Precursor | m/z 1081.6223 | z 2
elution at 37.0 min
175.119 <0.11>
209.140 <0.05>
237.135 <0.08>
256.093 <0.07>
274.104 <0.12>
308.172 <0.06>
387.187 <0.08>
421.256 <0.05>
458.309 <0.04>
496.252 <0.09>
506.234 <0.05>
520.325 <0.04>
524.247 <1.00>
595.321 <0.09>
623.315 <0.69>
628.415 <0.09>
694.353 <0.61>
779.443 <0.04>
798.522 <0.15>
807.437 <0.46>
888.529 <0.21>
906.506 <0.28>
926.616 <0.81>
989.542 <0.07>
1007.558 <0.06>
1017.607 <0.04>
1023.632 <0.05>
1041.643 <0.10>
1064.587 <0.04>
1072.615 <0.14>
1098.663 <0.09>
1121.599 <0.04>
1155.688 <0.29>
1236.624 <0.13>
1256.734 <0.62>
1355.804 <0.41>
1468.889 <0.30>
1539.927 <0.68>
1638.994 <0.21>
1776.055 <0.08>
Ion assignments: none made
Possible identities: unassigned
Observed mass: 2161.230 Da

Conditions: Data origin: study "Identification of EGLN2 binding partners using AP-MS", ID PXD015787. Taxon: Homo sapiens. Sample conditions: material: cell lysate GST pull-down; extract: GST affinity purification, tryptic peptides. Proteolysis: trypsin. Instrument: Q Exactive (fragmentation by HCD).